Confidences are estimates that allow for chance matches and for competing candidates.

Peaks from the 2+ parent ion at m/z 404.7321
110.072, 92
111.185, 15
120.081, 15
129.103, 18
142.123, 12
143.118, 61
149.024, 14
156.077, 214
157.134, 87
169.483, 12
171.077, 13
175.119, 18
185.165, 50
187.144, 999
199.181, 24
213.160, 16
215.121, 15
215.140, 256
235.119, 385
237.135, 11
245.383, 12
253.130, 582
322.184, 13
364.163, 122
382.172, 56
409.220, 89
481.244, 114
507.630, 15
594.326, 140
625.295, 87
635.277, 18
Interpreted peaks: 110.072 [immonium H], 156.077 [y1], 185.165 [internal IV-CO], 187.144 [a2], 213.160 [internal IV], 215.140 [b2], 235.119 [y2-H2O], 253.130 [y2], 364.163 [y3-H2O], 382.172 [y3], 481.244 [y4], 594.326 [y5]
Suggested sequence: TLIVEPH (0.99)
Modifications: none
Molecular formula: C37H61N9O11
Bond coverage: 5 of 6
Source protein: RNA helicase aquarius (AQR, O60306)
Organism: Homo sapiens
Precursor neutral mass: 807.450 Da
Stretches of unproven order: T1-L2

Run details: The sample was prepared from Homo sapiens. Fragmentation used: HCD.